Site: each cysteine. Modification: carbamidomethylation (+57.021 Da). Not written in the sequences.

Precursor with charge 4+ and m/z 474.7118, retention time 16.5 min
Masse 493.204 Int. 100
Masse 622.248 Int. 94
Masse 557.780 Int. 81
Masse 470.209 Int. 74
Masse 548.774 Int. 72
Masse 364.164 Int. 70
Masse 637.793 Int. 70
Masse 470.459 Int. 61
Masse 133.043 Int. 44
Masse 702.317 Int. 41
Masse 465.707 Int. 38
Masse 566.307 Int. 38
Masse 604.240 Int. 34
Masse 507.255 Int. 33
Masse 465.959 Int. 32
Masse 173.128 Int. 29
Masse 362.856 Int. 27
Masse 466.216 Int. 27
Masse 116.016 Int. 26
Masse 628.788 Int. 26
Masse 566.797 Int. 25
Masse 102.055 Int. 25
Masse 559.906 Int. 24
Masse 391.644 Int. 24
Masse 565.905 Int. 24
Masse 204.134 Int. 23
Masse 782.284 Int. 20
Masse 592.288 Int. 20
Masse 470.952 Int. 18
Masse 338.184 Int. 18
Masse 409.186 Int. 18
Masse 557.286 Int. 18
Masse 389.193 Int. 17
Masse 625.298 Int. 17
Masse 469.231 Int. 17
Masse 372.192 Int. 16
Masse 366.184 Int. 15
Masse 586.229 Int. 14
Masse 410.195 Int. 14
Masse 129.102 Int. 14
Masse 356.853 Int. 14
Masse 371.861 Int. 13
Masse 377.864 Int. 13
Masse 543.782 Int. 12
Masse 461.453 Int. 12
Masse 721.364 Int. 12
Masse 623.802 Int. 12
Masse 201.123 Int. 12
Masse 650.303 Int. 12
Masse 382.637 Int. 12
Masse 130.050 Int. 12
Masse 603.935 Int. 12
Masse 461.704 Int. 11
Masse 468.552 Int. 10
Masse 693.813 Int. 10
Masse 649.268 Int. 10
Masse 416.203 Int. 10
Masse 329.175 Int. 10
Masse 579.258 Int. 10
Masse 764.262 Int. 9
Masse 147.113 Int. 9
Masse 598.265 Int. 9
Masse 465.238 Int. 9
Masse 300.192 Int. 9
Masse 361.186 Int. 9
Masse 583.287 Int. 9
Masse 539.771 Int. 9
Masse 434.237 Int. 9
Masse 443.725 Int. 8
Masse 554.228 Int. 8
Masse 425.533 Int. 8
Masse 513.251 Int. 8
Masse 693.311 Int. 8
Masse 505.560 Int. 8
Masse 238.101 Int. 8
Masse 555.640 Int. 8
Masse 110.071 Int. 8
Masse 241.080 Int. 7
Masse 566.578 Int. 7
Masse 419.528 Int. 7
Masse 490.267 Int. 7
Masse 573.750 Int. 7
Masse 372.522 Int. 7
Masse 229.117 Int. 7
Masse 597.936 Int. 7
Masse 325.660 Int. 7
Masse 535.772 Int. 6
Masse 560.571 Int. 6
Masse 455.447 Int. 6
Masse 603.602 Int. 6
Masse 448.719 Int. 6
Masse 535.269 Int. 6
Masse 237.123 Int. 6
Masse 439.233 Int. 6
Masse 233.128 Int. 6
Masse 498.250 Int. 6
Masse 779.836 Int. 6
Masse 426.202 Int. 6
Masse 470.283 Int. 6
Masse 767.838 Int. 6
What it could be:
#1 SIHTGEKPYTCEECGK | confident
Modified residues: only the fixed ones
Formula: C78H122N22O29S2
Calculated mass: 1894.8189 Da
Matched intensity: 60%
Order taken from the database: G5-E6, K7-Y9
What each peak is:
* 147.11 = y1
* 204.13 = y2
* 364.16 = y3
* 493.20 = y4
* 622.25 = y5
* 782.28 = y6
* 391.64 = y6^2+
* 779.84 = y13^2+
* 565.91 = y14^3+
* 603.60 = y15^3+
* 201.12 = b2
* 338.18 = b3
* 439.23 = b4
* 625.30 = b6
* 507.26 = b9^2+
* 557.78 = b10^2+
* 372.19 = b10^3+
* 637.79 = b11^2+
* 425.53 = b11^3+
* 702.32 = b12^2+
* 468.55 = b12^3+
* 129.10 = y1-18
* 238.10 = y4-18^2+
* 604.24 = y5-18
* 764.26 = y6-18
* 382.64 = y6-18^2+
* 498.25 = b9-18^2+
* 548.77 = b10-18^2+
* 628.79 = b11-18^2+
* 693.31 = b12-18^2+
* 693.81 = b12-17^2+
* 173.13 = a2
* 470.21 = precursor-18^4+
* 470.46 = precursor-17^4+
* 490.27 = KPYT internal
* 102.06 = E immonium
* 110.07 = H immonium
* 133.04 = C(cam) immonium
* 603.94 = y15^3+ 13C

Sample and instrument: Recorded for this sample: run type: standard. Note that fragmentation was by HCD. Origin: chemical peptide synthesis.